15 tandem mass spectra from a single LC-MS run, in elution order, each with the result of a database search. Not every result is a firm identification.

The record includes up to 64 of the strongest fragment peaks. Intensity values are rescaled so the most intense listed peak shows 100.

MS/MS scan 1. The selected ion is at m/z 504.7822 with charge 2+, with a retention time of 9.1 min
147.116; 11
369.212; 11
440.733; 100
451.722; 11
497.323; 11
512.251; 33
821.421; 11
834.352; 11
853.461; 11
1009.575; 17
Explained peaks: 497.323 -> y4, 512.251 -> b4
What it could be:
#1 RPEEPPRK - 60%
#2 none of these - 40%
Observed mass: 1007.550 Da

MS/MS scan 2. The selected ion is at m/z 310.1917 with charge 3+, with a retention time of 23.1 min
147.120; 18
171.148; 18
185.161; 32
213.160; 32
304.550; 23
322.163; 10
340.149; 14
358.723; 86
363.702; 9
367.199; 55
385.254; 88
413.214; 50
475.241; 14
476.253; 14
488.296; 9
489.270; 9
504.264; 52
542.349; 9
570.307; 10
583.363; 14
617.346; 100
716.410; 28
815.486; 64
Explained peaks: 367.199 -> y3, 504.264 -> y4, 617.346 -> y5, 716.410 -> y6, 815.486 -> y7, 213.160 -> b2, 185.161 -> a2
What it could be:
#1 IVVLHGYK - 99%
Mods: none
Bond coverage: 5 of 7
Protein: Cytochrome P450 2E1 (Cyp2e1, Q05421)
Taxon: Mus musculus
Observed mass: 927.553 Da

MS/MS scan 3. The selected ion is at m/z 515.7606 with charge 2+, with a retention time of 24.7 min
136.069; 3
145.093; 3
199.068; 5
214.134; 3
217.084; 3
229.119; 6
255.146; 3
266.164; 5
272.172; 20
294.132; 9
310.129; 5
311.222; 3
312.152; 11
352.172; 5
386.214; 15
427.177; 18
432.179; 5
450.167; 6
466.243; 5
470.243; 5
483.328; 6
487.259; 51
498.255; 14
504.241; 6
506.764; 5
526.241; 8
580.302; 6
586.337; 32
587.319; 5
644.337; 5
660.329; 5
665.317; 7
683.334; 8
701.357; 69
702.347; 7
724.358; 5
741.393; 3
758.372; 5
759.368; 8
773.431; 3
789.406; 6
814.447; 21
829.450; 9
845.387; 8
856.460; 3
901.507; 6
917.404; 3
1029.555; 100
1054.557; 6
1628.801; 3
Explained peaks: 272.172 -> y2, 386.214 -> y3, 487.259 -> y4, 586.337 -> y5, 701.357 -> y6, 814.447 -> y7, 217.084 -> b2, 255.146 -> y2-NH3, 470.243 -> y4-NH3, 683.334 -> y6-H2O, 199.068 -> b2-H2O, 312.152 -> b3-H2O, 427.177 -> b4-H2O, 526.241 -> b5-H2O, 506.764 -> precursor-H2O(2+), 229.119 -> int. LD
What it could be:
#1 ESLDVTNPR - 99%
Mods: none
Bond coverage: 6 of 8
Observed mass: 1029.507 Da

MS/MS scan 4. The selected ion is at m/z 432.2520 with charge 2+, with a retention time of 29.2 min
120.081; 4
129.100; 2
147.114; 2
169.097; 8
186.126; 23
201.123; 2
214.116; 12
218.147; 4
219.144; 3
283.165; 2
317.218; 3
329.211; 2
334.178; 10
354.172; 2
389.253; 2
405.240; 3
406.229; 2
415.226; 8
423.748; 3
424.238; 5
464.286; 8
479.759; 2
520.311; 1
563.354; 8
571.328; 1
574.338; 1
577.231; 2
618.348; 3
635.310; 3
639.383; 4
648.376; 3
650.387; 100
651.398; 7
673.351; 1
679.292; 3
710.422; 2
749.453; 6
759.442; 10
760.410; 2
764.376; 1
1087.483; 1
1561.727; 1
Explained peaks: 147.114 -> y1, 218.147 -> y2, 317.218 -> y3, 464.286 -> y4, 563.354 -> y5, 650.387 -> y6, 749.453 -> y7, 214.116 -> b2, 129.100 -> y1-H2O, 201.123 -> y2-NH3, 186.126 -> a2, 334.178 -> int. SVF, 120.081 -> imm. F
What it could be:
#1 NVSVFVAK - 99%
Mods: none
Bond coverage: 7 of 7
Protein: Peroxisomal membrane protein 2 (Pxmp2, P42925)
Taxon: Mus musculus
Observed mass: 862.489 Da

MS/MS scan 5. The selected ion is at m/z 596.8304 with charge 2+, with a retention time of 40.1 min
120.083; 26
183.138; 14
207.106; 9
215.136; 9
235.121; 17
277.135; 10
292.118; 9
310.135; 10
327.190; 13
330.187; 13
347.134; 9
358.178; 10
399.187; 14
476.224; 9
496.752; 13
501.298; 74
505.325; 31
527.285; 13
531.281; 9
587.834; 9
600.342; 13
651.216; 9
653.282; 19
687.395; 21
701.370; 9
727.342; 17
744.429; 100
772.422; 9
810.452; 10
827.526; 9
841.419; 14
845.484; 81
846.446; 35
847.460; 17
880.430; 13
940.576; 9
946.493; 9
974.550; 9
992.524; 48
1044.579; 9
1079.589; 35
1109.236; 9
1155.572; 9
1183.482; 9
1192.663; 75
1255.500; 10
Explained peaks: 501.298 -> y5, 687.395 -> y7, 744.429 -> y8, 845.484 -> y9, 992.524 -> y10, 1079.589 -> y11, 531.281 -> y11-H2O(2+), 330.187 -> b3-H2O, 587.834 -> precursor-H2O(2+), 120.083 -> imm. F
What it could be:
#1 ISFTGSVPTGVK - 99%
Mods: none
Bond coverage: 6 of 11
Protein: 4-trimethylaminobutyraldehyde dehydrogenase (Aldh9a1, Q9JLJ2)
Taxon: Mus musculus
Observed mass: 1191.646 Da

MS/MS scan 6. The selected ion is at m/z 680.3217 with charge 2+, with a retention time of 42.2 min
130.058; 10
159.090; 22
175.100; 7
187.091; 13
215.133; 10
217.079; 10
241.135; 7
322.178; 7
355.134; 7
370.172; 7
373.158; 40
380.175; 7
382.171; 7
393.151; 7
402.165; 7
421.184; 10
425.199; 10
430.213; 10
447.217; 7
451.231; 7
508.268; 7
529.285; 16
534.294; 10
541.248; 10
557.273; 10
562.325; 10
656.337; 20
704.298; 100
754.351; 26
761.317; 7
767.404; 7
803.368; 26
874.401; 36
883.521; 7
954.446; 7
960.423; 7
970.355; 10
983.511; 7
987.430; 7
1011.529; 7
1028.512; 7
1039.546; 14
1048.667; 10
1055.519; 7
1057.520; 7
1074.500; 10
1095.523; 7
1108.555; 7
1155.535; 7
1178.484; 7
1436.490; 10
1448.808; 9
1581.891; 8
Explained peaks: 447.217 -> y4, 704.298 -> y6, 803.368 -> y7, 874.401 -> y8, 557.273 -> b5, 656.337 -> b6, 355.134 -> b3-H2O, 159.090 -> imm. W
What it could be:
#1 GEWLAVPC(cam)QDGK - 90%
Mods: carbamidomethylation on C8
Bond coverage: 4 of 11
Protein: Histidine ammonia-lyase (Hal, P35492)
Taxon: Mus musculus
Observed mass: 1358.629 Da

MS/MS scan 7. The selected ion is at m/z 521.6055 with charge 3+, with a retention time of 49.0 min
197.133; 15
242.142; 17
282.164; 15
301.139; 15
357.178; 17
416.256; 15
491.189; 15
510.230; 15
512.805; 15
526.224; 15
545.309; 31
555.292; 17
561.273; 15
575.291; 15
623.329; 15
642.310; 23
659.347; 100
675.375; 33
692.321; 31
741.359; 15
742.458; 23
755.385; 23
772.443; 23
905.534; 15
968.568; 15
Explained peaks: 416.256 -> y3, 545.309 -> y4, 659.347 -> y5, 772.443 -> y6, 692.321 -> b6, 642.310 -> y5-NH3, 357.178 -> int. INE, 561.273 -> int. PYTQA
What it could be:
#1 MPYTQAVINEIQR - 90%
Mods: none
Bond coverage: 5 of 12
Protein: Cytochrome P450 2A12 (Cyp2a12, P56593)
Taxon: Mus musculus
Observed mass: 1561.795 Da

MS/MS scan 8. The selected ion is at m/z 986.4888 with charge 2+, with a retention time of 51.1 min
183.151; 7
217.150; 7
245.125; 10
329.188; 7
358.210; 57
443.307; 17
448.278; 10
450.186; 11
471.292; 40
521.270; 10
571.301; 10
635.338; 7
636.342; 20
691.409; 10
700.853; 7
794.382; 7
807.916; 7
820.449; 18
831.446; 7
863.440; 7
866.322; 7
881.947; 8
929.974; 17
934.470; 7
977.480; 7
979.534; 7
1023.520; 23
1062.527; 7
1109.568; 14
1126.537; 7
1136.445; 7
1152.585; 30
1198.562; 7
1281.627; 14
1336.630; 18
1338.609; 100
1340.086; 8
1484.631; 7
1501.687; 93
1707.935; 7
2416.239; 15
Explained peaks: 448.278 -> y4, 1023.520 -> y9, 1338.609 -> y12, 1501.687 -> y13, 358.210 -> b3, 471.292 -> b4, 1336.630 -> b11, 1484.631 -> y13-NH3, 183.151 -> a2, 977.480 -> precursor-H2O(2+)
What it could be:
#1 LPFIYGEEC(cam)QVTSTTVK - 90%
Mods: carbamidomethylation on C9
Bond coverage: 6 of 16
Protein: NADPH-dependent 3-keto-steroid reductase Hsd3b5 (Hsd3b5, Q61694)
Taxon: Mus musculus
Observed mass: 1970.963 Da

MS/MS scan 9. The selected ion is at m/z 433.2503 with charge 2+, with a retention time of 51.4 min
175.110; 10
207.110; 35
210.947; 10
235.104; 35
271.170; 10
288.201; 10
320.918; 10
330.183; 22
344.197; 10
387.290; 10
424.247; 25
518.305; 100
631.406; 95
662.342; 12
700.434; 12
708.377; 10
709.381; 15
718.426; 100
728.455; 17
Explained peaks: 288.201 -> y2, 518.305 -> y4, 631.406 -> y5, 718.426 -> y6, 235.104 -> b2, 271.170 -> y2-NH3, 330.183 -> b3-H2O, 207.110 -> a2, 424.247 -> precursor-H2O(2+), 344.197 -> int. LMV
What it could be:
#1 FSLMVLR - 95%
Mods: none
Bond coverage: 4 of 6
Protein: Cytochrome P450 2C70 (Cyp2c70, Q91W64)
Taxon: Mus musculus
Observed mass: 864.486 Da

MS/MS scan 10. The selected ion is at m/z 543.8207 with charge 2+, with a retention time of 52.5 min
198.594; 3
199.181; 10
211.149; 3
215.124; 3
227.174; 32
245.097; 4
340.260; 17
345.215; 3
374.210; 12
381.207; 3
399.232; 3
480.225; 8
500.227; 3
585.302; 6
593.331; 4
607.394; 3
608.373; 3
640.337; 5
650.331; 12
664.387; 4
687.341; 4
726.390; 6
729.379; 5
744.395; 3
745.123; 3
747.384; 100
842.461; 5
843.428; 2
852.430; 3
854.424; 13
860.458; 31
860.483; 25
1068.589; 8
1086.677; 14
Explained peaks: 480.225 -> y4, 650.331 -> y6, 747.384 -> y7, 860.458 -> y8, 227.174 -> b2, 340.260 -> b3, 729.379 -> y7-H2O, 842.461 -> y8-H2O, 843.428 -> y8-NH3, 199.181 -> a2
What it could be:
#1 LILPGLMSSR - 90%
Mods: none
Bond coverage: 4 of 9
Protein: Methanethiol oxidase (Selenbp2, A0A0R4J135)
Taxon: Mus musculus
Observed mass: 1085.627 Da

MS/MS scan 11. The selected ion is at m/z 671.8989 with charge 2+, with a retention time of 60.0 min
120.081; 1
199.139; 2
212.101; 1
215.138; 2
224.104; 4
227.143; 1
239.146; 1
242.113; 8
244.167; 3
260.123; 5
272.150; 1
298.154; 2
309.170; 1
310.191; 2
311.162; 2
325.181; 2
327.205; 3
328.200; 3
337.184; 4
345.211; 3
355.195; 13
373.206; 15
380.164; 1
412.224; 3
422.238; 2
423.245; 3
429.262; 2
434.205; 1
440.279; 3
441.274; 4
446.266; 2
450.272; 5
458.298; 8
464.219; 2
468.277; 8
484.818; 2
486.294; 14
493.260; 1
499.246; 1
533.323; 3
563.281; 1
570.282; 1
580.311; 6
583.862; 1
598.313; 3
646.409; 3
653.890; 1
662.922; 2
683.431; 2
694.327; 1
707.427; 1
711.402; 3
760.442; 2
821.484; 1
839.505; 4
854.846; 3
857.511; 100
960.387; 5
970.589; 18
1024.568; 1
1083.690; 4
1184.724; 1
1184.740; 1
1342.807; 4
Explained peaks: 533.323 -> y5, 646.409 -> y6, 760.442 -> y7, 857.511 -> y8, 429.262 -> y8(2+), 970.589 -> y9, 1083.690 -> y10, 1184.724 -> y11, 260.123 -> b3, 373.206 -> b4, 486.294 -> b5, 839.505 -> y8-H2O, 583.862 -> y11-H2O(2+), 242.113 -> b3-H2O, 355.195 -> b4-H2O, 468.277 -> b5-H2O, 345.211 -> a4, 458.298 -> a5, 212.101 -> int. PN, 215.138 -> int. TL
What it could be:
#1 GTTLIPNLSSVLK - 99%
Mods: none
Bond coverage: 7 of 12
Protein: Cytochrome P450 2D26 (Cyp2d26, Q8CIM7)
Taxon: Mus musculus
Observed mass: 1341.783 Da

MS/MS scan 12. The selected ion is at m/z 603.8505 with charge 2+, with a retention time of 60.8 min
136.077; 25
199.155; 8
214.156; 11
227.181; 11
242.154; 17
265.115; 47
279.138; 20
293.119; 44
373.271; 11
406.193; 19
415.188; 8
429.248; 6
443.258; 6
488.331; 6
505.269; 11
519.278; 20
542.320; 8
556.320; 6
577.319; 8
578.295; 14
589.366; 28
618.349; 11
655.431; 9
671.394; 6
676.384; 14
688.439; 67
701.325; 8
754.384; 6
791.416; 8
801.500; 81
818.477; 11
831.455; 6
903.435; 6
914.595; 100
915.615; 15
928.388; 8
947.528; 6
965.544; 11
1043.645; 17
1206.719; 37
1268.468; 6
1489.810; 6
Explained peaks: 589.366 -> y5, 801.500 -> y7, 914.595 -> y8, 1043.645 -> y9, 406.193 -> b3, 519.278 -> b4, 618.349 -> b5, 671.394 -> y6-NH3, 265.115 -> a2, 136.077 -> imm. Y
What it could be:
#1 YEIIVTDLLK - 99%
Mods: none
Bond coverage: 5 of 9
Protein: UDP-glucuronosyltransferase (Ugt1a6b, K9J7B2)
Taxon: Mus musculus
Observed mass: 1205.686 Da

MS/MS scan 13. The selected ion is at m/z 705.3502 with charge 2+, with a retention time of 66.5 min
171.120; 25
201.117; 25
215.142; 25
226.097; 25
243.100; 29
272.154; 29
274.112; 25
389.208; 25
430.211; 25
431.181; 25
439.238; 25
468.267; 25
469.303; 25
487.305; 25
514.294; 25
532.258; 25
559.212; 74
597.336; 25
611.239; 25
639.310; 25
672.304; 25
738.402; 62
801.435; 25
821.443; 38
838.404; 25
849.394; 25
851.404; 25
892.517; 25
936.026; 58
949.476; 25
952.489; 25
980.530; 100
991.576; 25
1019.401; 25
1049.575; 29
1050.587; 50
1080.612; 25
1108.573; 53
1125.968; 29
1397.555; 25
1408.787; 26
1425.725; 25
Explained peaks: 738.402 -> y6, 980.530 -> y8, 1108.573 -> y9, 559.212 -> b4, 672.304 -> b5
What it could be:
#1 DWQEIVSLYEK - 90%
Mods: none
Bond coverage: 4 of 10
Protein: CDK5 regulatory subunit-associated protein 3 (Cdk5rap3, Q99LM2)
Taxon: Mus musculus
Observed mass: 1408.686 Da

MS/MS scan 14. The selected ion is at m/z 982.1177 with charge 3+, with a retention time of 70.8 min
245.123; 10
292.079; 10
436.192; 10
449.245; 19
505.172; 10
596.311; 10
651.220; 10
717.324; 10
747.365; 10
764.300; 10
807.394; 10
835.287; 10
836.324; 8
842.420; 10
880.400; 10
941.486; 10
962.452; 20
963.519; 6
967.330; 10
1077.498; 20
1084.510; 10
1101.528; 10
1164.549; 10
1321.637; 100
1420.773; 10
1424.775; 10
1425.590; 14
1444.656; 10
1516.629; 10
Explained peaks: 1077.498 -> y9, 1321.637 -> y11, 292.079 -> b2, 651.220 -> b5, 764.300 -> b6, 1425.590 -> b12
What it could be:
#1 C(cam)MTEEIFGPVTC(cam)VVPFDSEEEVITR - 90%
Mods: carbamidomethylation on C1 and carbamidomethylation on C12
Bond coverage: 6 of 24
Protein: 2-aminomuconic semialdehyde dehydrogenase (Aldh8a1, Q8BH00)
Taxon: Mus musculus
Observed mass: 2943.331 Da

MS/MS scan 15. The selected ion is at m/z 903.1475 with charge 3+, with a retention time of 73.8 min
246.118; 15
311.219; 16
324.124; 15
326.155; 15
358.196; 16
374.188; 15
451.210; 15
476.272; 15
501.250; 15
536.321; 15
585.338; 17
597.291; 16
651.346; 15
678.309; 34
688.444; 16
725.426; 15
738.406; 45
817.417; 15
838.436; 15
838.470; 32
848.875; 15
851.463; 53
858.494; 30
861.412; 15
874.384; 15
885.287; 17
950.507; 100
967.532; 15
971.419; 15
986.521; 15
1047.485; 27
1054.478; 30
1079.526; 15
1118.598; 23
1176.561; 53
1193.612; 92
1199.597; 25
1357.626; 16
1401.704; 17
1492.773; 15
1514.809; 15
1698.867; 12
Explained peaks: 536.321 -> y4, 651.346 -> y5, 851.463 -> y7, 1193.612 -> y10, 1492.773 -> y13, 838.470 -> b8, 476.272 -> b9(2+), 1401.704 -> b13, 1514.809 -> b14, 597.291 -> int. PDEAAL
What it could be:
#1 LLKPDEAALYTDALNEVISDFITR - 90%
Mods: none
Bond coverage: 8 of 23
Protein: Sterol 26-hydroxylase, mitochondrial (Cyp27a1, Q9DBG1)
Taxon: Mus musculus
Observed mass: 2706.421 Da

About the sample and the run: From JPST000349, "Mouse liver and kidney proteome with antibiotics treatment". The analysed material came from Mus musculus. The study asks how dysbiosis (altered gut flora, for example after antibiotic treatment) changes protein levels in mouse liver and kidney, focusing on drug-metabolizing enzymes and transporters relevant to pharmacokinetics. Enzymatic digestion was performed using trypsin. Run on TripleTOF 5600.